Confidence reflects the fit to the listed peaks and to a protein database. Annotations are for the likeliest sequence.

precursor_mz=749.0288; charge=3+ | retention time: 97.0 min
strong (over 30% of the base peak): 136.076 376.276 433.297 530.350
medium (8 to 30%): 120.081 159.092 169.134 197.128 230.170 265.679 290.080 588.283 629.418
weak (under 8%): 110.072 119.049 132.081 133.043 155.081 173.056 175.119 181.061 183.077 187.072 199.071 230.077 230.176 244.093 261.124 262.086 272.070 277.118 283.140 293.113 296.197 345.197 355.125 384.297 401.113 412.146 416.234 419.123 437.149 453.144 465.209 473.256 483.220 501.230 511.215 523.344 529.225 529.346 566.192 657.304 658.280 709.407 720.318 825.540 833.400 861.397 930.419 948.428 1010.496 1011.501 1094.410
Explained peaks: 376.276 (y1); 433.297 (y2); 530.350 (y3); 265.679 (y3^2); 629.418 (y4); 825.540 (y6); 529.225 (b6); 1094.410 (b10); 183.077 (b2-18); 355.125 (b4-18); 412.146 (b5-18); 511.215 (b6-18); 658.280 (b7-18); 501.230 (a6); 155.081 (int(PG)); 169.134 (int(PV-28)); 173.056 (int(GD)); 197.128 (int(PV)); 230.077 (int(GDG)); 244.093 (int(AGD)); 261.124 (int(YP)); 262.086 (int(EC(cam)-28)); 272.070 (int(EC(cam)-18)); 277.118 (int(FE)); 290.080 (int(EC(cam))); 293.113 (int(EY)); 296.197 (int(PVV)); 401.113 (int(EC(cam)E-18)); 419.123 (int(EC(cam)E)); 437.149 (int(FEC(cam))); 453.144 (int(C(cam)EY)); 566.192 (int(FEC(cam)E)); 120.081 (imm(F)); 133.043 (imm(C(cam))); 136.076 (imm(Y)); 230.170 (whole tag)
Best hit: EAGDGVFEC(cam)EYYPVVPGK(tmt)
Confidence in the match: 90%
Mass error: +1.5 ppm | Explained intensity: 78% | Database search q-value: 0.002 | Source protein: Filamin-C (FLNC, Q14315) | Residues: 527-544 | Observed mass: 2244.065 Da | Order taken from the database: E1-V6, F7-E10, P13-V14

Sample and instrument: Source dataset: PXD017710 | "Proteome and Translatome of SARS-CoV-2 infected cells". The material is from Homo sapiens. The sample: run type: fraction series; material: cells; fraction: 2. The digesting enzyme was trypsin. How were the spectra acquired? On Q Exactive HF, using HCD.